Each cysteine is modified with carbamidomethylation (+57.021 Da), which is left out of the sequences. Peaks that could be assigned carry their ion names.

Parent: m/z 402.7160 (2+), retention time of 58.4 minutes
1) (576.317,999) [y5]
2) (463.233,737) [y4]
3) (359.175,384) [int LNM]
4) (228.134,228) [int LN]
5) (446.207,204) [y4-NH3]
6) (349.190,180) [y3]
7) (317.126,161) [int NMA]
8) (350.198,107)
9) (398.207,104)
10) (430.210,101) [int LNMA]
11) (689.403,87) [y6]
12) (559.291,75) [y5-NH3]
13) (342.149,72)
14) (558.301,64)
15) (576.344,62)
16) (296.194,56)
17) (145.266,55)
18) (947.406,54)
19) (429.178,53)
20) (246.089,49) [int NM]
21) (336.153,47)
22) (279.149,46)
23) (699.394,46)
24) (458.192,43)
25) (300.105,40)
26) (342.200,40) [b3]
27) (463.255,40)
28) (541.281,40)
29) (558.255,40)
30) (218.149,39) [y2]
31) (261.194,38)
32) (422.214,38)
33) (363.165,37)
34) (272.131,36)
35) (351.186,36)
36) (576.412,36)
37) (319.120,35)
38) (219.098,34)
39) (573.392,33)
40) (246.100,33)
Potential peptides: {"DLLNMAK": "99%"}
Modifications: none | Monoisotopic mass: 803.4211 Da | Explained intensity: 71% | Bond coverage: 5 of 6 | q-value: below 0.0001 | Species: Schizosaccharomyces pombe | Observed mass: 803.417 Da

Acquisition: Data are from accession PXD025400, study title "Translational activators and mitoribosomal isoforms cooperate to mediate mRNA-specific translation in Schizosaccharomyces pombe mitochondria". Source species: Schizosaccharomyces pombe 927. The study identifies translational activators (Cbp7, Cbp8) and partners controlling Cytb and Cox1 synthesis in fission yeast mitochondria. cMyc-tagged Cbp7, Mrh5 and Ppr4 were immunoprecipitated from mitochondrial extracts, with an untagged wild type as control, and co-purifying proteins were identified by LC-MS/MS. Experimental condition: material: mitochondria; extract: anti-cMyc immunoprecipitate. Proteolysis was carried out with trypsin. Note that the instrument was timsTOF Pro.